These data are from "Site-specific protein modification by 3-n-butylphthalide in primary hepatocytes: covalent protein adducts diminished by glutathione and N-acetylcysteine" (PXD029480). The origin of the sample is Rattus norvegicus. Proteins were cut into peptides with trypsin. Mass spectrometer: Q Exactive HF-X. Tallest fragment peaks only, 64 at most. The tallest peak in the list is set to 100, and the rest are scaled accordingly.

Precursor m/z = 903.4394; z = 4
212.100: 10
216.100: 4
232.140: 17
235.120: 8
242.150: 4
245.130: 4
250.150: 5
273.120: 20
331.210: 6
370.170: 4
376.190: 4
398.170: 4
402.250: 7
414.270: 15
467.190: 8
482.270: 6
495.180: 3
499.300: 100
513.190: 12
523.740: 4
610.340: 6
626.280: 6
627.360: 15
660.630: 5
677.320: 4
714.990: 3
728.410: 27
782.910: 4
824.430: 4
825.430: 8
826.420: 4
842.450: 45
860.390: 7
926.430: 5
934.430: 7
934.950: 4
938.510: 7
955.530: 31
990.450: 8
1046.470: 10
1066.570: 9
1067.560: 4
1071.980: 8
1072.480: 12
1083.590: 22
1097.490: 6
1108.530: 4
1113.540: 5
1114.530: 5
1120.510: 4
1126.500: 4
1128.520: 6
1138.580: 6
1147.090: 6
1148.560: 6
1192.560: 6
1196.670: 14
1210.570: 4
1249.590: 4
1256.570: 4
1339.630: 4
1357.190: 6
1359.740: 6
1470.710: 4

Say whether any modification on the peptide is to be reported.
No.

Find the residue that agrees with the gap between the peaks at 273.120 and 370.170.
Taking the difference yields 97.050, in agreement with proline (P), residue mass 97.053.

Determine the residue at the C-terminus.
Arginine (R).

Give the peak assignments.
int. NT = 216.10; y2 = 232.14; int. PH = 235.12; int. LQ = 242.15; y5++ = 250.15; b3 = 273.12; y3 = 331.21; b4 = 370.17; int. PNGE = 398.17; y4 = 402.25; b5-NH3 = 467.19; y5-NH3 = 482.27; y5 = 499.30; y6-NH3 = 610.34; int. PNGEDL = 626.28; y6 = 627.36; y7 = 728.41; y8-H2O = 824.43; y8-NH3 = 825.43; y8 = 842.45; y16++ = 934.95; y9-NH3 = 938.51; y9 = 955.53; y10-NH3 = 1066.57; y10 = 1083.59; y29+++ = 1113.54; b20++ = 1126.50; y20-NH3++ = 1138.58; y20++ = 1147.09; y11 = 1196.67; y23++ = 1357.19; y12 = 1359.74

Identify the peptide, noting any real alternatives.
TGNPNGEDLPHWPVLDHDEQYLQLNTQPAVGR [99%]

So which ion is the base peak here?
m/z 499.300: y5, the last 5 residues (PAVGR), charge 1+.